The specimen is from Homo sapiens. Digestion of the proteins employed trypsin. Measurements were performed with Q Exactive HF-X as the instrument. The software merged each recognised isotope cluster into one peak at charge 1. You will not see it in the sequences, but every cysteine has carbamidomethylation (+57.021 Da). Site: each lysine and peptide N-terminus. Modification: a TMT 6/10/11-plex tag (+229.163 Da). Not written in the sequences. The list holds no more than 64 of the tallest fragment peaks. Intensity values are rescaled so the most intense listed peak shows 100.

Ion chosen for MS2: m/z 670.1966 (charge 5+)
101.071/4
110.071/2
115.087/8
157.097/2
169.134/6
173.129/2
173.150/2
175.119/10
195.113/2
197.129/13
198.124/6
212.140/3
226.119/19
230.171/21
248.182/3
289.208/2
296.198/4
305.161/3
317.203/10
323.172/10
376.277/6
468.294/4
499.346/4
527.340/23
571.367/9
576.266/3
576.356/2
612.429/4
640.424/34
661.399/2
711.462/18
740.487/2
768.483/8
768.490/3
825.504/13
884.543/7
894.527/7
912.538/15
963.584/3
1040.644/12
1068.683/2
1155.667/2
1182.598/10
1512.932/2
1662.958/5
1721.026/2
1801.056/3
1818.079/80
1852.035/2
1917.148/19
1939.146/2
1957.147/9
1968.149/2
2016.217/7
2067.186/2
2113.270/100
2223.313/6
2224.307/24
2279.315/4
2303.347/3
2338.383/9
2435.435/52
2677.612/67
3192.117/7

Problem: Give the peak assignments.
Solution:
y16 2113.270
y13 1818.079
y19 2435.435
b4 640.424
y17-17 2224.307
b3 527.340
intact tag 230.171
y14 1917.148
internal PQ 226.119
b5 711.462
b8 912.538
b7 825.504
internal PV 197.129
y8 1040.644
y1 175.119
b1 317.203
internal PPQ 323.172
y18 2338.383
b6 768.483
a8 884.543
b8-18 894.527
y15 2016.217
y17-18 2223.313
internal PV-28 169.134
internal PQ-28 198.124
a3 499.346
a4 612.429
internal PVV 296.198
y4 468.294
immonium Q 101.071
y13-17 1801.056
y10 1512.932
internal PP 195.113
y12 1721.026
y9 1155.667
a6 740.487
a1 289.208
immonium H 110.071

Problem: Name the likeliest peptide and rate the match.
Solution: SPLLAGGSPPQPVVPAHKDKSGAPPVR
Estimated probability: 99%

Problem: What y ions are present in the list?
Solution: y1, y4, y8, y9, y10, y12, y13, y14, y15, y16, y18 and y19.

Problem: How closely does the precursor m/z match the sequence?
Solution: The mass error is -0.8 ppm, as the calculated m/z is 670.1971.